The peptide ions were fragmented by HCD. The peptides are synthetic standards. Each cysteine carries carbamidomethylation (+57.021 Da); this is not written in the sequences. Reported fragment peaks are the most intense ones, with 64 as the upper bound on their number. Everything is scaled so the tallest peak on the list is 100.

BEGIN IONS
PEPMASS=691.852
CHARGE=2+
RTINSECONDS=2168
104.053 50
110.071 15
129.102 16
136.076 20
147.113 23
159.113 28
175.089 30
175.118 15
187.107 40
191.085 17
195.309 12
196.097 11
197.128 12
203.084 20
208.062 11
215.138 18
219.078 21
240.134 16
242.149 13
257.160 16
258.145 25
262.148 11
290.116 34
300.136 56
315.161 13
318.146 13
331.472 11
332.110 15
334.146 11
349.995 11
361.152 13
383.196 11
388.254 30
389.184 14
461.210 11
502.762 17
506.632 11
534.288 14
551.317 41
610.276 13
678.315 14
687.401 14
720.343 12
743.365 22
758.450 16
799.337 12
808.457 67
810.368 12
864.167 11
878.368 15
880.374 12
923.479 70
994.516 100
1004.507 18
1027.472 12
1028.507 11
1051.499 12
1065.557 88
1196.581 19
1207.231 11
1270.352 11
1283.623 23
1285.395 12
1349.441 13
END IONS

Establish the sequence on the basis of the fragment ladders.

The 2+ precursor ion, m/z 691.852, has neutral mass 1381.689 Da.

We read the y series from the C-terminus, starting from water plus a proton (19.018):
y1 147.113: +128.095 = K
y3 388.254: +241.141 = a gap (could be L/I + Q, in either order)
y4 551.317: +163.063 = Y
y ion 808.457: +257.140 = a gap (could be E + K, or R + T, in either order)
y ion 923.479: +115.022 = D
y ion 994.516: +71.037 = A
y ion 1065.557: +71.041 = A
y ion 1196.581: +131.024 = M
y ion 1283.623: +87.042 = S
What remains between the final y ion and the whole peptide (MH+)? 99.07 = V

b series (read from the N-terminus; start 1.007, a proton):
b2 187.107: +186.100 = a gap (could be S + V, in either order)
b3 318.146: +131.039 = M
b4 389.184: +71.038 = A

Putting the steps together: VSMAAD{257.140}Y{241.141}K. This is not a full sequence.

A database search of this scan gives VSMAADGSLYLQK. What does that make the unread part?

257.140 = GSL (calculated 257.138)
241.141 = LQ (calculated 241.143)
Whole peptide: calculated 1381.691 Da, measured 1381.689.

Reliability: almost certain, 99%
Interpreted peaks: imm. M = 104.053, y1-H2O = 129.102, imm. Y = 136.076, y1 = 147.113, a2 = 159.113, int. MA-CO = 175.089, b2 = 187.107, int. SM-CO = 191.085, int. MA = 203.084, int. SM = 219.078, int. LQ = 242.149, y2-H2O = 257.160, y2-NH3 = 258.145, int. SMA = 290.116, b3-H2O = 300.136, b3 = 318.146, int. SMAA = 361.152, y3 = 388.254, b4 = 389.184, y4-NH3 = 534.288, y4 = 551.317, y7 = 808.457, y8 = 923.479, y9 = 994.516, y10 = 1065.557, y11 = 1196.581, y12 = 1283.623